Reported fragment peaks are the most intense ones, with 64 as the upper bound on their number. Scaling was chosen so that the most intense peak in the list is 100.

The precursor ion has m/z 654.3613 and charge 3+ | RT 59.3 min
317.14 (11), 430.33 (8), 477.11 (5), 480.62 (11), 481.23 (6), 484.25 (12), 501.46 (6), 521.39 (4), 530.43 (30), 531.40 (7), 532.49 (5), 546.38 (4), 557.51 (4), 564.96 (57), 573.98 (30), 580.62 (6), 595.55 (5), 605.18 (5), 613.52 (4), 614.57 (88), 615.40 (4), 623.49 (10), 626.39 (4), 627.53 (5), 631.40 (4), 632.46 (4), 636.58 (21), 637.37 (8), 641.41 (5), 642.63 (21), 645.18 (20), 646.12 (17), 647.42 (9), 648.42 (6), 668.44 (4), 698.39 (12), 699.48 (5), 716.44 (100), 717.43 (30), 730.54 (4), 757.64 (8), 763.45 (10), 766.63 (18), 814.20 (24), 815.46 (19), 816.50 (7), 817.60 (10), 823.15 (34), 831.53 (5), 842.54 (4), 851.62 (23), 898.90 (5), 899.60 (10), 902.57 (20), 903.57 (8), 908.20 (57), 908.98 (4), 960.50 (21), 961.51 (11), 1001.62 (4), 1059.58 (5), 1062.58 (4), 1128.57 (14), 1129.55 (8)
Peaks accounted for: y3 (317.14), y4 (430.33), y7 (716.44), y8 (815.46), y9 (902.57), y10 (1001.62), y10^2 (501.46), y12^2 (647.42), b4 (484.25), b6 (668.44), b7 (831.53), b8 (960.50), b9 (1059.58), b9^2 (530.43), b10^2 (573.98), b11^2 (623.49), b14^2 (766.63), b15^2 (823.15), b16^2 (851.62), b17^2 (908.20), y6-18 (641.41), y7-18 (698.39), b10-18 (1128.57), b10-18^2 (564.96), b11-18^2 (614.57), y7 iso1 (717.43), y8 iso1 (816.50), y9 iso1 (903.57), b8 iso1 (961.51)
Peptide: RVDIPSYEVSVGQTIGLK (confidence 99%)
Molecular formula: C87H145N23O28 | Calculated mass: 1960.0629 Da | Error: -0.4 ppm | Intensity explained: 71% | Neutral mass: 1960.062 Da | Order taken from the database: R1-I4, P5-S6, G12-T14

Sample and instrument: For digestion, trypsin was used. Recorded with CID fragmentation (instrument: LTQ Orbitrap Velos). Fragment m/z values are accurate only to about 0.5.